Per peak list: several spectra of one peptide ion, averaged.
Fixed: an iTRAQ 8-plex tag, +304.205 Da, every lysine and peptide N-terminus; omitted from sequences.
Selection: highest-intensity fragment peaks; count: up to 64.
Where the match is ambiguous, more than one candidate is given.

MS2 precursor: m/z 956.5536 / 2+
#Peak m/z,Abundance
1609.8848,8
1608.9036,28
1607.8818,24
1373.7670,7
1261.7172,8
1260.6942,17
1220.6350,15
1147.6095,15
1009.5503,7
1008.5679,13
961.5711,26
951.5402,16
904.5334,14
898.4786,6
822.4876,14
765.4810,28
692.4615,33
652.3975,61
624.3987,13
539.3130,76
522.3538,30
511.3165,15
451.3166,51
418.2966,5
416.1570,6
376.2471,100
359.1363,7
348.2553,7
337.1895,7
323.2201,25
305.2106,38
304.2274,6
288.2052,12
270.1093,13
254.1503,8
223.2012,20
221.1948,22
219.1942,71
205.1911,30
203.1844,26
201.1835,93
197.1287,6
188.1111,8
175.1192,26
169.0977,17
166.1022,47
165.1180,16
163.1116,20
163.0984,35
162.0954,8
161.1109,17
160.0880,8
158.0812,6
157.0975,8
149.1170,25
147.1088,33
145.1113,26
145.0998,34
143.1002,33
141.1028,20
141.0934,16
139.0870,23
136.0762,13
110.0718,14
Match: AYILGEGPDGIAK
Match probability: 99%
Theoretical neutral mass: 1911.0927 Da
Share of listed intensity explained: 42%
Bond coverage: 10 of 12
Source protein: Probable dimethyl sulfoxide reductase chain YnfF (ynfF, P77783)
Residues: 328-340
Species: Escherichia coli
Peak identities:
  451.3166 y1
  522.3538 y2
  692.4615 y4
  904.5334 y6
  961.5711 y7
  1147.6095 y9
  1260.6942 y10
  1373.7670 y11
  376.2471 b1
  539.3130 b2
  652.3975 b3
  765.4810 b4
  822.4876 b5
  951.5402 b6
  1008.5679 b7
  1220.6350 b9
  348.2553 a1
  511.3165 a2
  624.3987 a3
  270.1093 GPD internal
  136.0762 Imm-Y
  305.2106 cleaved tag
  1261.7172 y10 isotope

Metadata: Taxon: Escherichia coli. Fragmentation was done with HCD.